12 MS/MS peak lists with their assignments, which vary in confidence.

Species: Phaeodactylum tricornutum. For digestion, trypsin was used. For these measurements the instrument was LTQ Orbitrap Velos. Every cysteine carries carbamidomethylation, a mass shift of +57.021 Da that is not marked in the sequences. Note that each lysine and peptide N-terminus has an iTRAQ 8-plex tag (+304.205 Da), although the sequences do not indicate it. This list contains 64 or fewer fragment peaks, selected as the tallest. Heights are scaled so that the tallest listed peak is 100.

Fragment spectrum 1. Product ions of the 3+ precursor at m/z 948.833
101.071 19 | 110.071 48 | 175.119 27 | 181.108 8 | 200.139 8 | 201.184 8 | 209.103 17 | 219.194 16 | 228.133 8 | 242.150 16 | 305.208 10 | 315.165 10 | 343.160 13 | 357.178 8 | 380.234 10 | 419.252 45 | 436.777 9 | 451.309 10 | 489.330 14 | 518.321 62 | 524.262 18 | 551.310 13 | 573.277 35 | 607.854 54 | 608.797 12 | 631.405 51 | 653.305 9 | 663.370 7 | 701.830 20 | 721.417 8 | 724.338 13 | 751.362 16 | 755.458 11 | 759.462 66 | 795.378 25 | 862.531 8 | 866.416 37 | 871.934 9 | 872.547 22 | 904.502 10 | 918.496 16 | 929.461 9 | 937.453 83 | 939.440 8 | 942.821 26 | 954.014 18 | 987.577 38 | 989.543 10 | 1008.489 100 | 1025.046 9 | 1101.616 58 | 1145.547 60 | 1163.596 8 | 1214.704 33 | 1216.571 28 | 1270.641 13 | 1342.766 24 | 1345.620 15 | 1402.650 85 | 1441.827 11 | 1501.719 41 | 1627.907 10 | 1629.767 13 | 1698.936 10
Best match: NVLQLDNLQVGEAHAAAAAEWYR selected as M+1, firm
What each peak is:
- 101.071: immonium Q
- 110.071: immonium H
- 175.119: y1
- 181.108: internal AH-CO
- 200.139: internal NL-CO
- 209.103: internal AH
- 228.133: internal NL
- 242.150: internal LQ
- 343.160: internal LDN
- 357.178: internal QLD
- 419.252: b1
- 518.321: b2
- 524.262: y3
- 573.277: y10++
- 608.797: y11++
- 631.405: b3
- 653.305: y4
- 701.830: y13++
- 724.338: y5
- 751.362: y14++
- 759.462: b4
- 795.378: y6
- 866.416: y7
- 871.934: y16++
- 872.547: b5
- 918.496: b14++
- 937.453: y8
- 942.821: parent-NH3+++
- 954.014: b15++
- 987.577: b6
- 989.543: b16++
- 1008.489: y9
- 1025.046: b17++
- 1101.616: b7
- 1145.547: y10
- 1163.596: y21++
- 1214.704: b8
- 1216.571: y11
- 1342.766: b9
- 1345.620: y12
- 1402.650: y13
- 1441.827: b10
- 1501.719: y14
- 1627.907: b12
- 1629.767: y15
- 1698.936: b13

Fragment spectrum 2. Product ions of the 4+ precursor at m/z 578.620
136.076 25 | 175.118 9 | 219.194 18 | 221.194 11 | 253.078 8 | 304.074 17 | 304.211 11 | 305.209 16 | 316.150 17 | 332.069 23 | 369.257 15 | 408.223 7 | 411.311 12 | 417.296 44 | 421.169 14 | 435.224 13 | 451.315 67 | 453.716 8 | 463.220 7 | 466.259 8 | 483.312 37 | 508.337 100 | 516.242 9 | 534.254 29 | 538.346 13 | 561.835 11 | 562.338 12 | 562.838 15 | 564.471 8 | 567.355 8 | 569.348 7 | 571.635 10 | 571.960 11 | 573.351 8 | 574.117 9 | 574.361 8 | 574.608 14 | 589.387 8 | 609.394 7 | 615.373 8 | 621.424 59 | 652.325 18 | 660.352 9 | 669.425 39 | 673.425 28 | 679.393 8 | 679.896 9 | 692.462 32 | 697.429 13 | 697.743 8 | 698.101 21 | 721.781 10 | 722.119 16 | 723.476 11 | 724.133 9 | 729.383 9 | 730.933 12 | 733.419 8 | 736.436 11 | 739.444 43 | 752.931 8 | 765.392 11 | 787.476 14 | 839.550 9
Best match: KLDVIANDILKR selected as M+1, firm
What each peak is:
- 175.118: y1
- 304.211: y2++
- 305.209: tag ion
- 369.257: b1++
- 417.296: y4++
- 483.312: b3++
- 574.117: parent-NH3++++
- 589.387: b5++
- 615.373: y8-NH3++
- 673.425: y9++
- 730.933: y10++
- 739.444: b8++
- 787.476: y11++

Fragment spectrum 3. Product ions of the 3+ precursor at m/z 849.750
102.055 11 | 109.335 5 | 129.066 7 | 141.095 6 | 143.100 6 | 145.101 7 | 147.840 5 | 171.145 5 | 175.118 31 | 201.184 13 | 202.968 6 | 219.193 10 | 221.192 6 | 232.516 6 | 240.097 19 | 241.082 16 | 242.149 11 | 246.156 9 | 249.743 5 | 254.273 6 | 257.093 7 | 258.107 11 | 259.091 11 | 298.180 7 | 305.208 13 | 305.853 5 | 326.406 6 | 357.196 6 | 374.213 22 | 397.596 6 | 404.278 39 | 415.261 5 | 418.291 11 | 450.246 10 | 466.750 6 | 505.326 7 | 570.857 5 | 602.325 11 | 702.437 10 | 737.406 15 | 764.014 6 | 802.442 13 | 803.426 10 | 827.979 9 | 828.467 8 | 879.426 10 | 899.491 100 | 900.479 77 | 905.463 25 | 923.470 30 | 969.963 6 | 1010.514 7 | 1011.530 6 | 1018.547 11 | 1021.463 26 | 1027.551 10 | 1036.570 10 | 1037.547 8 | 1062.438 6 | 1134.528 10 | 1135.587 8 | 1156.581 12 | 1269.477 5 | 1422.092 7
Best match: VTS[+79.9663]YGELQQQ[+0.9840]QPSLLDQAR selected as M+1, tentative; alternatively VTS[+79.9663]YGELQQQQPSLLDQAR selected as M+2, speculative; alternatively VTS[+79.9663]YGELQQ[+0.9840]QQPSLLDQAR selected as M+1, speculative; alternatively VTS[+79.9663]YGELQ[+0.9840]QQQPSLLDQAR selected as M+1, speculative
Deamidation and a 13C precursor both add about 1 Da.
What each peak is (top candidate):
- 102.055: immonium E
- 175.118: y1
- 242.149: internal LQ
- 246.156: y2
- 258.107: internal QQ[+0.9840]
- 374.213: y3
- 404.278: b1
- 450.246: y8++
- 505.326: b2
- 602.325: y5
- 737.406: b4-H3PO4
- 802.442: y7
- 899.491: y8
- 923.470: b6-H3PO4
- 1010.514: y9-NH3
- 1021.463: b6
- 1027.551: y9
- 1036.570: b7-H3PO4
- 1134.528: b7
- 1156.581: y10

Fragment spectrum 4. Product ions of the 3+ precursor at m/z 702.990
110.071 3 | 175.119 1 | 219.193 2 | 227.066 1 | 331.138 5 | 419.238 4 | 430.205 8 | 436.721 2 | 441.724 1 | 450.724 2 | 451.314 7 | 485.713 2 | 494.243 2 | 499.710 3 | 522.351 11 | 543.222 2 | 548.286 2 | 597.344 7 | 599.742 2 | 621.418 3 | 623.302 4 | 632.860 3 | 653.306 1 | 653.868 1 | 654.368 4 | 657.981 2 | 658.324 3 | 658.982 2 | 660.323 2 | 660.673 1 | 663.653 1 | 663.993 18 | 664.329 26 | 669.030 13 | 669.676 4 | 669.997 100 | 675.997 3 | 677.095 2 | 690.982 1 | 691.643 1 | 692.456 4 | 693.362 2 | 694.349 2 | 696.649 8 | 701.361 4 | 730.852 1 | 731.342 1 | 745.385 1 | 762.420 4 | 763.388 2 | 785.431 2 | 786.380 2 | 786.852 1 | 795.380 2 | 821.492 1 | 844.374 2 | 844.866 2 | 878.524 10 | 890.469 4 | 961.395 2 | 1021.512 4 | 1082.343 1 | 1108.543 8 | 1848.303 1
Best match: S[+79.9663]SSNTHSMQTLEFPR selected as M+1, tentative; alternatively SSSNT[+79.9663]HSMQTLEFPR selected as M+1, speculative; alternatively SS[+79.9663]SNTHSMQTLEFPR selected as M+1, speculative; alternatively SSS[+79.9663]NTHSMQTLEFPR selected as M+1, speculative
Same sequence; the site is what is uncertain.
What each peak is (top candidate):
- 110.071: immonium H
- 175.119: y1
- 419.238: y3
- 450.724: b6-H3PO4++
- 494.243: b7-H3PO4++
- 499.710: b6++
- 543.222: b7++
- 548.286: y4
- 599.742: b8-H2O++
- 623.302: y10++
- 669.997: parent-H3PO4+++
- 696.649: parent-H2O+++
- 730.852: y12++
- 745.385: y6-NH3
- 762.420: y6
- 763.388: b5-H3PO4
- 795.380: b12-H3PO4++
- 844.374: b12++
- 890.469: y7
- 1021.512: y8
- 1108.543: y9

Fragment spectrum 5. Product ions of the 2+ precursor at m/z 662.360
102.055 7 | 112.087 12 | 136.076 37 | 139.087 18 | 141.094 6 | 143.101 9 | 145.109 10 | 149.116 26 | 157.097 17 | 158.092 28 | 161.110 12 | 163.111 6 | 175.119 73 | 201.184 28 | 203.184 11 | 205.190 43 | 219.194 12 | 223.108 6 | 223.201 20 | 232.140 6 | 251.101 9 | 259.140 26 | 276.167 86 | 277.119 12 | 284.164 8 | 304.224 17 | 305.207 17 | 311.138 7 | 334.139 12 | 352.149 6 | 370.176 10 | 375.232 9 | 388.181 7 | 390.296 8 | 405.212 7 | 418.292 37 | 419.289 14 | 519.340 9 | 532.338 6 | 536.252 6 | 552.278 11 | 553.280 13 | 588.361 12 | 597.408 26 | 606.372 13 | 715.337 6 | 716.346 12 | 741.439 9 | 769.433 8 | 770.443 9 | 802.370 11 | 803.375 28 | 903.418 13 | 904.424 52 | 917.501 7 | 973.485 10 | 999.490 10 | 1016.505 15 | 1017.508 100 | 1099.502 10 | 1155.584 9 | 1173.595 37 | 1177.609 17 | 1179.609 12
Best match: LTSYFETR selected as M+3, firm
What each peak is:
- 102.055: immonium E
- 112.087: immonium R-NH3
- 136.076: immonium Y
- 158.092: y1-NH3
- 175.119: y1
- 259.140: y2-NH3
- 276.167: y2
- 334.139: internal TSY-H2O
- 352.149: internal TSY
- 388.181: y3-NH3
- 390.296: a1
- 405.212: y3
- 418.292: b1
- 519.340: b2
- 552.278: y4
- 553.280: y4 M+1
- 588.361: b3-H2O
- 606.372: b3
- 715.337: y5
- 716.346: y5 M+1
- 741.439: a4
- 769.433: b4
- 770.443: b4 M+1
- 802.370: y6
- 803.375: y6 M+1
- 903.418: y7
- 904.424: y7 M+1

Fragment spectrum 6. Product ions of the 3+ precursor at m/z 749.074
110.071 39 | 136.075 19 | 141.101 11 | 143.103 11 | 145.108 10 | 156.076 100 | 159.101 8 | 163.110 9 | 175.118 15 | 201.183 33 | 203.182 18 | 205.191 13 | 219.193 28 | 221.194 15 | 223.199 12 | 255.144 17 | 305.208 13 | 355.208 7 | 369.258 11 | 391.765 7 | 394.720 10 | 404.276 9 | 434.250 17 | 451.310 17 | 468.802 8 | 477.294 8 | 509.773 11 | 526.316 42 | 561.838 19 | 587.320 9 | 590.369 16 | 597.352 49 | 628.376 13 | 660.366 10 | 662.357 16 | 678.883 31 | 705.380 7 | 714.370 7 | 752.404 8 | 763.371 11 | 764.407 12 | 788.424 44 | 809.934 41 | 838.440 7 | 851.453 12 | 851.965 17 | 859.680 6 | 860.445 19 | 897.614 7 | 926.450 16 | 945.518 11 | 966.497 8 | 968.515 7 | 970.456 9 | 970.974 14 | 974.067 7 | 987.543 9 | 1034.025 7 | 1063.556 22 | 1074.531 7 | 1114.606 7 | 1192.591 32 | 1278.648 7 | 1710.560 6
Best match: KAQDAAYFDTLGTVH, firm
What each peak is:
- 110.071: immonium H
- 136.075: immonium Y
- 156.076: y1
- 255.144: y2
- 369.258: b1++
- 468.802: b3++
- 526.316: b4++
- 561.838: b5++
- 597.352: b6++
- 678.883: b7++
- 809.934: b9++
- 851.453: b10-H2O++
- 851.965: b10-NH3++
- 860.445: b10++
- 945.518: b12++
- 987.543: b13-NH3++

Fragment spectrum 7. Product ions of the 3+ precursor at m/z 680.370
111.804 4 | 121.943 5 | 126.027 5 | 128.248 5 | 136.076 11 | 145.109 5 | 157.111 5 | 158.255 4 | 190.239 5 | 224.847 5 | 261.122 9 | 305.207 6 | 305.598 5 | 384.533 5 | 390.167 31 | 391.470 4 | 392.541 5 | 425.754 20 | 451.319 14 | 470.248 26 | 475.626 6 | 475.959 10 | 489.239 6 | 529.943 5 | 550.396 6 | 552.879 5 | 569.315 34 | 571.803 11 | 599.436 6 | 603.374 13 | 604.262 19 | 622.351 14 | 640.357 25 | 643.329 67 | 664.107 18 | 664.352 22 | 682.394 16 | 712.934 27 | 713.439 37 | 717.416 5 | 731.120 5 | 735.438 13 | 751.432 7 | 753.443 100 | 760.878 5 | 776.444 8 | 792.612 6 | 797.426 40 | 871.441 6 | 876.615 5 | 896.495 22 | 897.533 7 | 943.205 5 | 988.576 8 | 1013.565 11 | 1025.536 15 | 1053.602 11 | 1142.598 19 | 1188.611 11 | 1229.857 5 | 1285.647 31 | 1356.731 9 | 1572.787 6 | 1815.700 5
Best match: TFSIPYEVDIVSAHR selected as M+1, firm
What each peak is:
- 136.076: immonium Y
- 261.122: internal PY
- 390.167: internal PYE
- 470.248: y4
- 569.315: y5
- 604.262: internal PYEVD
- 622.351: b3-H2O
- 640.357: b3
- 643.329: y11++
- 682.394: y6
- 735.438: b4-H2O
- 753.443: b4
- 797.426: y7
- 896.495: y8
- 1013.565: b6
- 1025.536: y9
- 1142.598: b7
- 1188.611: y10
- 1285.647: y11

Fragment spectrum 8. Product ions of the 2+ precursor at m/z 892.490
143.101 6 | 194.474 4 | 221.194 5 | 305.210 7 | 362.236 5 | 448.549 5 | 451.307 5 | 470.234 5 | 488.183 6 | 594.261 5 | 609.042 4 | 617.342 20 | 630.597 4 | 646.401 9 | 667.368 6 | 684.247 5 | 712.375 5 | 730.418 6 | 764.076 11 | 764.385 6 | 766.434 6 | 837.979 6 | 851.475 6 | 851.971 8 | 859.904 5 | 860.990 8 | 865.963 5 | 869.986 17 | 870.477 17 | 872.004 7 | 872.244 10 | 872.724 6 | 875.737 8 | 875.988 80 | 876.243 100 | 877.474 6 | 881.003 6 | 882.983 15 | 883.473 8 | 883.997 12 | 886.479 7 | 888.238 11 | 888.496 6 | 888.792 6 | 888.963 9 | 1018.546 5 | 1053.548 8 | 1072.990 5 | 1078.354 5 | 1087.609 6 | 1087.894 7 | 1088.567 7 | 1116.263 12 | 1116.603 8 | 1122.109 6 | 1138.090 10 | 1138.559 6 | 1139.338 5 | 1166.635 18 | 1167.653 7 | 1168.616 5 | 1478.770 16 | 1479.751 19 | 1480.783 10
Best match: GTGFVASEIPFTPR selected as M+1, fair
What each peak is:
- 305.210: tag ion
- 362.236: b1
- 617.342: y5
- 667.368: b4
- 730.418: y6
- 766.434: b5
- 882.983: parent-H2O++
- 883.473: parent-NH3++
- 1053.548: b8
- 1116.603: y10
- 1166.635: b9

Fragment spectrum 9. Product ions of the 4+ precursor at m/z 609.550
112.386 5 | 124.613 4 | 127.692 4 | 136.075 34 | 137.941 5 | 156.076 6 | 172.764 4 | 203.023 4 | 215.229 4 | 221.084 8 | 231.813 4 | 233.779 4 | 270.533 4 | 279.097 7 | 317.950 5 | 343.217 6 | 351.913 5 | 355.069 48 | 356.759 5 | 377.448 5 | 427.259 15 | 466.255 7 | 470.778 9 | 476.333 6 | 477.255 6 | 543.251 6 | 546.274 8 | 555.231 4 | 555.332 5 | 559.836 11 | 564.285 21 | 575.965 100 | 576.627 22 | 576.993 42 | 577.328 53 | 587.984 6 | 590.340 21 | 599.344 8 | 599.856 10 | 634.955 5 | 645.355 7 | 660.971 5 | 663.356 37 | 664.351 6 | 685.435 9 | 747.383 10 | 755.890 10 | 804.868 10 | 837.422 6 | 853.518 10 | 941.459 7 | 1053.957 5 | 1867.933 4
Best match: DGSVYDSEGS[+79.9663]LSPAPKH selected as M+1, tentative; alternatively DGSVYDSEGSLS[+79.9663]PAPKH selected as M+1, speculative; alternatively DGSVYDS[+79.9663]EGSLSPAPKH selected as M+1, speculative
Same sequence; the site is what is uncertain.
What each peak is (top candidate):
- 136.075: immonium Y
- 156.076: y1
- 343.217: y3++
- 427.259: y5++
- 470.778: y6++
- 477.255: b2
- 546.274: b3-H2O
- 564.285: b3
- 590.340: y9-H3PO4++
- 645.355: b4-H2O
- 663.356: b4
- 685.435: y3
- 747.383: y11++
- 755.890: y12-H3PO4++
- 804.868: y12++
- 837.422: y13-H3PO4++
- 853.518: y5
- 941.459: b6

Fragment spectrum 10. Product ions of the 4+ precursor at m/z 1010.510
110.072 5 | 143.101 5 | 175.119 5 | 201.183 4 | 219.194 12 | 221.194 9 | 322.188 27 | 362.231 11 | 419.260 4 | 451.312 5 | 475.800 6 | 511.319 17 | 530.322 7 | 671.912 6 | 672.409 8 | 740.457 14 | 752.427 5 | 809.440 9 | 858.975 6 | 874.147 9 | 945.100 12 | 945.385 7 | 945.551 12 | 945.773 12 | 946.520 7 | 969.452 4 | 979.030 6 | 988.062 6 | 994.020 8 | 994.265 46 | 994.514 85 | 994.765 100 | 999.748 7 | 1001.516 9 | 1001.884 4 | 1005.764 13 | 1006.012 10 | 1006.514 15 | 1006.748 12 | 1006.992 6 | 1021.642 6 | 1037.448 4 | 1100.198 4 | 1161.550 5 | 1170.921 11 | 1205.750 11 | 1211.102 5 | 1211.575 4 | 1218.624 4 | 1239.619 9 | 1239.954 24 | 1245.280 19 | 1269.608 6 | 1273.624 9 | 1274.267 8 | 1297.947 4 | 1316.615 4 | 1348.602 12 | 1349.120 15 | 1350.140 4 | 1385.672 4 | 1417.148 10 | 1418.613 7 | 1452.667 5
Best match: GPAPLPLALAHCDVGEDGKIM[+15.9949]FSPWTESDFR selected as M+1, fair; alternatively GPAPLPLALAHCDVGEDGKIMFSPW[+15.9949]TESDFR selected as M+1, speculative
Same sequence; the site is what is uncertain.
What each peak is (top candidate):
- 110.072: immonium H
- 175.119: y1
- 322.188: y2
- 362.231: b1
- 530.322: b3
- 671.912: b11++
- 672.409: b11++ M+1
- 740.457: b5
- 809.440: b13++
- 858.975: b14++
- 874.147: b20+++
- 945.100: y21+++
- 994.265: parent-CH4SO++++
- 994.514: parent-CH4SO++++ M+1
- 994.765: parent-CH4SO++++ M+2
- 1005.764: parent-H2O++++
- 1006.012: parent-NH3++++
- 1021.642: b8
- 1037.448: y8
- 1100.198: y26+++
- 1161.550: y17++
- 1205.750: b10
- 1211.102: y18++
- 1239.619: b29+++
- 1239.954: b29+++ M+1
- 1316.615: y20-CH4SO++
- 1348.602: y20++
- 1417.148: y21++
- 1418.613: y11
- 1452.667: y22++

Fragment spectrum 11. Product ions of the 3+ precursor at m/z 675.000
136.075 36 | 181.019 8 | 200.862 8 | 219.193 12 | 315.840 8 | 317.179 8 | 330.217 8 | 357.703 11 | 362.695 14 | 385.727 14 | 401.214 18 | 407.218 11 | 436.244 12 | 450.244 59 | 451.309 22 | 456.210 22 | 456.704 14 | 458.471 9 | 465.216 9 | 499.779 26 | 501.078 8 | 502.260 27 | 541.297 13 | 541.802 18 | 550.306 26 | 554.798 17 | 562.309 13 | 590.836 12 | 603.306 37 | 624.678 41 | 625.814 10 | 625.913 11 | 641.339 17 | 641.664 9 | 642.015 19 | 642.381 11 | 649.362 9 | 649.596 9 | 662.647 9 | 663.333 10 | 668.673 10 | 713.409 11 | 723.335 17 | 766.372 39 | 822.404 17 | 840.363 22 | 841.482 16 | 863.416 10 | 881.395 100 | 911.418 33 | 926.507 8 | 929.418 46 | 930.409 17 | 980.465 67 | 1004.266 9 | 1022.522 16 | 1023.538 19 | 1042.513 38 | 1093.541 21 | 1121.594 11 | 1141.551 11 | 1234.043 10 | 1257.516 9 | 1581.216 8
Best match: TSS[+79.9663]PTAIVDYTTPER selected as M+1, fair; alternatively TS[+79.9663]SPTAIVDYTTPER selected as M+1, speculative; alternatively T[+79.9663]SSPTAIVDYTTPER selected as M+1, speculative
Same sequence; the site is what is uncertain.
What each peak is (top candidate):
- 136.075: immonium Y
- 401.214: y3
- 502.260: y4
- 562.309: b3-H3PO4
- 603.306: y5
- 766.372: y6
- 881.395: y7
- 911.418: b6-H2O
- 929.418: b6
- 980.465: y8
- 1042.513: b7
- 1093.541: y9

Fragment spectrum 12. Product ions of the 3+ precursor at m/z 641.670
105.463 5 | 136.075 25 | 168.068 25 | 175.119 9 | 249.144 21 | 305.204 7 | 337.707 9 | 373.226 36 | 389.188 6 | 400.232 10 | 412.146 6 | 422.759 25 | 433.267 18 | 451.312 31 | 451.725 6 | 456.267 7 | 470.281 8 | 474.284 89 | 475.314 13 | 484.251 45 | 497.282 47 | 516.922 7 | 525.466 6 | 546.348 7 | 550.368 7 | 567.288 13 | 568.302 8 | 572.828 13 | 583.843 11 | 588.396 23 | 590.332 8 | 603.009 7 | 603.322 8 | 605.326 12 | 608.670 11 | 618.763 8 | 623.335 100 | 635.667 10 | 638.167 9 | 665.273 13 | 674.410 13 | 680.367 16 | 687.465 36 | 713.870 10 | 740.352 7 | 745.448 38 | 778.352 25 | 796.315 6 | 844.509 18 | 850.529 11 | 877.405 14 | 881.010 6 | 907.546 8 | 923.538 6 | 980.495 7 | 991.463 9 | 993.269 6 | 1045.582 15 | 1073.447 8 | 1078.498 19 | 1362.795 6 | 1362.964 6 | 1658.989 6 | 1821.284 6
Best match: QLQAVSNVLT[+79.9663]PPDR selected as M+1, firm
What each peak is:
- 175.119: y1
- 433.267: b1
- 484.251: y4
- 546.348: b2
- 567.288: y5-H3PO4
- 608.670: parent-H3PO4+++
- 635.667: parent-NH3+++
- 665.273: y5
- 674.410: b3
- 680.367: y6-H3PO4
- 745.448: b4
- 778.352: y6
- 844.509: b5
- 877.405: y7
- 991.463: y8
- 1045.582: b7
- 1078.498: y9